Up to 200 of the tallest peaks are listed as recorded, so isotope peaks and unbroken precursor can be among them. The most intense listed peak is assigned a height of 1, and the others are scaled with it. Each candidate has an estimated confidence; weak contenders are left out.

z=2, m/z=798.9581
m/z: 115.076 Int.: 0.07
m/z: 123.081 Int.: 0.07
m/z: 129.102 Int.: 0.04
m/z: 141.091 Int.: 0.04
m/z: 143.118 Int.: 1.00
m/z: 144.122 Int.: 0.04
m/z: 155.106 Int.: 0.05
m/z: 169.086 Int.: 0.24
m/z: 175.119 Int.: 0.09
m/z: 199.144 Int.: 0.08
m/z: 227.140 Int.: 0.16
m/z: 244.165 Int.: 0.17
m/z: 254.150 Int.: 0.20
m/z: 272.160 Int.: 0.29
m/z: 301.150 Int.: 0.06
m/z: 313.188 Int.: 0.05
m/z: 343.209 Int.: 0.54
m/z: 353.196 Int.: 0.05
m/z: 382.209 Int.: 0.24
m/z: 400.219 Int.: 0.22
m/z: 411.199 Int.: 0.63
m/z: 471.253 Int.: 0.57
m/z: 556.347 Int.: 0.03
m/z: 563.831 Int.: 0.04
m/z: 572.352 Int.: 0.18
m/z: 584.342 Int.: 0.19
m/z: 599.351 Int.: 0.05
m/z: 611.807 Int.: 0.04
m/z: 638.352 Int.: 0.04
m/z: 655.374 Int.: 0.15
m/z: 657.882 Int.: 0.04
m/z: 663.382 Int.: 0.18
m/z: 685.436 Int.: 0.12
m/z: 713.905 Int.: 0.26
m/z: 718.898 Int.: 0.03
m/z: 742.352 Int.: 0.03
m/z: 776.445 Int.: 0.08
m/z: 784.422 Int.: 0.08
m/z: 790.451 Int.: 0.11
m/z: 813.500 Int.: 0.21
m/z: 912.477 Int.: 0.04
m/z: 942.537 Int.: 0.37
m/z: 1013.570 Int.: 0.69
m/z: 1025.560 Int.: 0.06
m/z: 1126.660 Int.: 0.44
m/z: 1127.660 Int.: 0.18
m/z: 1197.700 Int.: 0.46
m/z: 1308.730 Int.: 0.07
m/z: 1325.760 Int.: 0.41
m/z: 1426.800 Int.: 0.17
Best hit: (+57.02)-LTQALAEQLTKPAR (prob. 80%); something else (prob. 20%)
Fragment ions: 143.12: a1+ | 144.12: a1+ 13C | 175.12: y1+ | 244.17: a2+ | 254.15: b2-H2O+ | 272.16: b2+ | 301.15: int TQA | 313.19: int QAL | 343.21: y3+ | 382.21: b3-H2O+ | 400.22: b3+ | 471.25: b4+ | 556.35: a5+ | 563.83: y10++ | 572.35: y5+ | 584.34: b5+ | 599.35: y11++ | 638.35: b6-NH3+ | 655.37: b6+ | 663.38: y12++ | 685.44: y6+ | 713.91: y13++ | 784.42: b7+ | 790.45: prec-NH3++ | 813.50: y7+ | 912.48: b8+ | 942.54: y8+ | 1013.57: y9+ | 1025.56: b9+ | 1126.66: y10+ | 1127.66: y10+ 13C | 1197.70: y11+ | 1308.73: y12-NH3+ | 1325.76: y12+ | 1426.80: y13+

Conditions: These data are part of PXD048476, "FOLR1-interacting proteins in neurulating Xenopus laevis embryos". The sample was obtained from Xenopus laevis. Enzyme: trypsin. Instrument for these spectra: Q Exactive.